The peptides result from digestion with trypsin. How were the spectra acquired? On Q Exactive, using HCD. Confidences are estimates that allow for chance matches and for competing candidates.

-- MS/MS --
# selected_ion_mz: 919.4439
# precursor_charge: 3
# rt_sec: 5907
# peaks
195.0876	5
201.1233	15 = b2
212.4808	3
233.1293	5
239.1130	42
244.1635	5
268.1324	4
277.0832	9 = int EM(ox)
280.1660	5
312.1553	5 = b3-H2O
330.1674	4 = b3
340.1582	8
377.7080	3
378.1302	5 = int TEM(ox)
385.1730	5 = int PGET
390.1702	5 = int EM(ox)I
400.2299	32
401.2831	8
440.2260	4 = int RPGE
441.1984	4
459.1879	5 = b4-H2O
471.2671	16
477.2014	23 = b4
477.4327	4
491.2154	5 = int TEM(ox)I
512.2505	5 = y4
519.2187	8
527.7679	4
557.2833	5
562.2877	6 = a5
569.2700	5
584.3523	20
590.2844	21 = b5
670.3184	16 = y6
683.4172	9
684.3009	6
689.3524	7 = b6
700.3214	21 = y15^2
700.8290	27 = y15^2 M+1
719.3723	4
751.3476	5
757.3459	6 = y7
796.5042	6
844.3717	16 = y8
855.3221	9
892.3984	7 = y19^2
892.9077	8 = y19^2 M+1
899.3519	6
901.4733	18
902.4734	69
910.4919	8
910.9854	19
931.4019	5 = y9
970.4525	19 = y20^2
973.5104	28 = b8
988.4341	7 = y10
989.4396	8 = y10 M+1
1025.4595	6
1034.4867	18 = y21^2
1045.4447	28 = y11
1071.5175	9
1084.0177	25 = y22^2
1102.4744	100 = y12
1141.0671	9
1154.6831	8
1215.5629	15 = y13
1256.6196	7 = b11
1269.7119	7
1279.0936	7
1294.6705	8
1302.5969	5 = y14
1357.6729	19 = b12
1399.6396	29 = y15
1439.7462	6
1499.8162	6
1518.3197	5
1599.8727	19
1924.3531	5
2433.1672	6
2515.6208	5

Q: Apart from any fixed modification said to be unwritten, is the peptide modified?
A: Affirmative: oxidation on M4.

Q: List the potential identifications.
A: VTEM(ox)IVQRPGETPSLGGGSSSGTSSYR - firm

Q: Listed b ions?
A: b2, b3, b4, b5, b6, b8, b11 and b12.